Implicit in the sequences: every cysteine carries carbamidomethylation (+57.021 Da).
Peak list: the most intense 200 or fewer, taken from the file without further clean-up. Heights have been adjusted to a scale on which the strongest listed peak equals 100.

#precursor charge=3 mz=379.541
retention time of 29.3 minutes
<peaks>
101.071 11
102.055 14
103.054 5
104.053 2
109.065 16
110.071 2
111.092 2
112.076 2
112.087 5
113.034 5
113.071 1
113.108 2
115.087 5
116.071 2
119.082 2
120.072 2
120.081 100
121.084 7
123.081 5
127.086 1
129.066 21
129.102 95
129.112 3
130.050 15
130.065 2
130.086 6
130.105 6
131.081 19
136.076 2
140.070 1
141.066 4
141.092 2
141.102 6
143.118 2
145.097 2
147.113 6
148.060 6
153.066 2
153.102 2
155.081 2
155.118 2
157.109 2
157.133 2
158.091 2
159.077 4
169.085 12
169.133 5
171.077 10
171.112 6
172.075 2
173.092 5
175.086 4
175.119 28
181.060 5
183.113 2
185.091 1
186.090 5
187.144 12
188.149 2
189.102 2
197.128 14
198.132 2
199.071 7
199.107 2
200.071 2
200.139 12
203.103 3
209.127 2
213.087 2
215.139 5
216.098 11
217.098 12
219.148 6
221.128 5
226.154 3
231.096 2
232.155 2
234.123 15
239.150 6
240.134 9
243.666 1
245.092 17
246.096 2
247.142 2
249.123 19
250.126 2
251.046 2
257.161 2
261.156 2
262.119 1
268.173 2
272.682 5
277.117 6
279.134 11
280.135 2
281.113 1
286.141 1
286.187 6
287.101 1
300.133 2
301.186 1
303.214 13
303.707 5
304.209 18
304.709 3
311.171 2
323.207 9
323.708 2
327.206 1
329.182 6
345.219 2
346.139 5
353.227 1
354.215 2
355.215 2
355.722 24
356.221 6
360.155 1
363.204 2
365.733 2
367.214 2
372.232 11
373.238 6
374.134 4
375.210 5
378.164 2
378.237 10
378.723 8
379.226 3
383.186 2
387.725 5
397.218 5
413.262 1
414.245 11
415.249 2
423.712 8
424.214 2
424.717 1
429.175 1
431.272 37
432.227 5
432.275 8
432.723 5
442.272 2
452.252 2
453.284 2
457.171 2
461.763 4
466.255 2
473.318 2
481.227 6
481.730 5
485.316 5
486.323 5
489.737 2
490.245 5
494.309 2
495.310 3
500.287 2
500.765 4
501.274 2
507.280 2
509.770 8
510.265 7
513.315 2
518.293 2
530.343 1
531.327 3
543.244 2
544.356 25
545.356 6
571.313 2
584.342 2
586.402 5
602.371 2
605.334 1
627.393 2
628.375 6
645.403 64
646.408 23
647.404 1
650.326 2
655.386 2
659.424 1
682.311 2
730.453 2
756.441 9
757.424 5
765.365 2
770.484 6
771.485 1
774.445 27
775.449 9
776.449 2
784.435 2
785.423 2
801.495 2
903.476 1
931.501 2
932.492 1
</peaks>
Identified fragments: imm(Q) at 101.071; imm(E) at 102.055; imm(R-NH3) at 112.087; imm(F) at 120.081; imm(F) isotope at 121.084; imm(R) at 129.112; y1-H2O at 157.109; y1-NH3 at 158.091; y1 at 175.119; b2-NH3 at 199.071; b2 at 216.098; y4++ at 272.682; y2-NH3 at 286.187; y2 at 303.214; y5++ at 323.207; y5++ isotope at 323.708; b3-NH3 at 346.139; int FET-H2O at 360.155; int FET at 378.164; y6++ at 387.725; y3-H2O at 413.262; y3-NH3 at 414.245; y3-NH3 isotope at 415.249; y3 at 431.272; y3 isotope at 432.275; y7-H2O++ at 452.252; y8-NH3++ at 509.770; y4 at 544.356; y4 isotope at 545.356; y5-H2O at 627.393; y5-NH3 at 628.375; y5 at 645.403; y5 isotope at 646.408; y6-H2O at 756.441; y6-NH3 at 757.424; y6 at 774.445; y6 isotope at 775.449; y6 2nd isotope at 776.449
Proposed sequence: TNFETIQKR
Chance of being right: 0.99
Molecular formula: C49H81N15O16; Monoisotopic mass: 1135.5986 Da; Precursor neutral mass: 1135.601 Da; Order taken from the database: T1-N2

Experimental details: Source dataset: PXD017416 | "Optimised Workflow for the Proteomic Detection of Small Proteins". Sampled organism(s): Bacillus subtilis subsp. subtilis str. 168. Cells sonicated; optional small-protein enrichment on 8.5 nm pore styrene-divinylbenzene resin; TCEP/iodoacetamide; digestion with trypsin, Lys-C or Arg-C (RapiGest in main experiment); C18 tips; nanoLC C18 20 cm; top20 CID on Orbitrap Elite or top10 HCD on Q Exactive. Recorded for this sample: strain: 168 trp+; material: cells (intracellular proteins); extract: Lys-C digest; method: Q Exactive, HCD. The digestion used trypsin. Note that fragmentation was by HCD.